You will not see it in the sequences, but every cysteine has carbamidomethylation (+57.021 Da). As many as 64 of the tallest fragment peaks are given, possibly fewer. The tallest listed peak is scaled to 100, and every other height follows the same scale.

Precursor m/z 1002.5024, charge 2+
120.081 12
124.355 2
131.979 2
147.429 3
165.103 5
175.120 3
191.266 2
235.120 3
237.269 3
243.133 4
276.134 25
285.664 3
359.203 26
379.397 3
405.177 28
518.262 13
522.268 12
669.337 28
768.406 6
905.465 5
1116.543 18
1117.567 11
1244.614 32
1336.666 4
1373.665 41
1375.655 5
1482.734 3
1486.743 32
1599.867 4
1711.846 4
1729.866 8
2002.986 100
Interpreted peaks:
ion	m/z
y11	1373.67
y10	1244.61
y12	1486.74
y5	669.34
b3	405.18
y3	359.20
b2	276.13
b4	518.26
y4	522.27
imm F	120.08
y6	768.41
y7	905.47
EL internal	243.13
y14-NH3	1711.85
y1	175.12
b12	1482.73
PH internal	235.12
Candidate peptides:
#1 FQELLEQNPHVFYPSR (very high)
Mods: none
Precursor error: +0.1 ppm
Bond coverage: 11 of 15
Precursor neutral mass: 2002.990 Da
Residues whose order the peaks leave open: F1-Q2, Q7-P9, P14-S15

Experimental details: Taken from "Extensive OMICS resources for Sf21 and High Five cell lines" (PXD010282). Species listed for the study: Spodoptera frugiperda and Trichoplusia ni. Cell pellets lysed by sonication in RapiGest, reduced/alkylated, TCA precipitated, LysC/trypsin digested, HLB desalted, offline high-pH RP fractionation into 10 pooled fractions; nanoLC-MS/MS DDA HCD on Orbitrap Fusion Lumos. Cleaved with trypsin. Fragment m/z values are singly charged equivalents where a charge could be assigned, and as recorded otherwise.